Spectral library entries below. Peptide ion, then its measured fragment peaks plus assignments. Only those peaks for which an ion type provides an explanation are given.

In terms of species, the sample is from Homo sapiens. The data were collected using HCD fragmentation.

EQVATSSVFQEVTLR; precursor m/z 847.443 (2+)
120.081	0.099 immonium F
175.119	0.219 y1
240.099	0.845 b2-18
258.109	0.458 b2
288.202	0.349 y2
339.166	0.810 b3-18
389.253	0.667 y3
410.204	0.242 b4-18
488.323	0.143 y4
511.252	0.210 b5-18
617.364	0.247 y5
745.430	0.254 y6
892.485	1.000 y7
991.557	0.186 y8
1078.601	0.423 y9
1165.627	0.493 y10
1266.671	0.447 y11
1337.718	0.436 y12
Posterior probability: 99%

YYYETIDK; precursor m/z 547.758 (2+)
136.076	0.868 immonium Y
262.141	0.057 y2
299.140	1.000 a2
327.134	0.262 b2
476.271	0.070 y4
587.306	0.049 y5-18
768.379	0.697 y6
931.453	0.144 y7
Posterior probability: 98%